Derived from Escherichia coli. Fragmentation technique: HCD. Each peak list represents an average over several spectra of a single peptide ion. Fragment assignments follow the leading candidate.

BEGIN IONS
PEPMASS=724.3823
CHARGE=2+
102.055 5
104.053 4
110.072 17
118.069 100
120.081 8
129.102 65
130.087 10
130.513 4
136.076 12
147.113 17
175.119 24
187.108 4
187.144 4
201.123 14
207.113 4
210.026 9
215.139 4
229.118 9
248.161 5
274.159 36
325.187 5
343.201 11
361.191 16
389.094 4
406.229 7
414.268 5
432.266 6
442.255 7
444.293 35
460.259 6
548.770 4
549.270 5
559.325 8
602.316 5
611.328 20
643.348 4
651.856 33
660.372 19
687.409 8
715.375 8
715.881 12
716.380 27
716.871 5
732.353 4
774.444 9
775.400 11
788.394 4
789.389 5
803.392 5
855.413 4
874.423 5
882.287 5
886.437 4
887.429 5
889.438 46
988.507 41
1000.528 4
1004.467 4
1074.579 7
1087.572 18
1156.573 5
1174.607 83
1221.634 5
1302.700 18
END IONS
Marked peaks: 104.053 -> Imm-M | 118.069 -> a1 | 175.119 -> y1 | 187.108 -> internal SV | 274.159 -> b2 | 361.191 -> b3 | 414.268 -> internal KSVV | 432.266 -> a4 | 442.255 -> b4-H2O | 444.293 -> y4 | 460.259 -> b4 | 559.325 -> b5 | 643.348 -> y6-NH3 | 651.856 -> y12(2+) | 660.372 -> y6 | 715.375 -> precursor-H2O(2+) | 715.881 -> precursor-H2O(2+) M+1 | 775.400 -> y7 | 788.394 -> b7 | 889.438 -> b8 | 988.507 -> y9 | 1004.467 -> b9 | 1087.572 -> y10 | 1156.573 -> b11-H2O | 1302.700 -> y12
Candidate peptides:
#1 [Methyl]-MKSVVNDTDGIVR [99%]
Modified residues: methylation on the N-terminus; Formula: C60H106N18O21S; Share of listed intensity explained: 52%; Protein match: Galactitol 1-phosphate 5-dehydrogenase (gatD, P0A9S3); Location: 1-13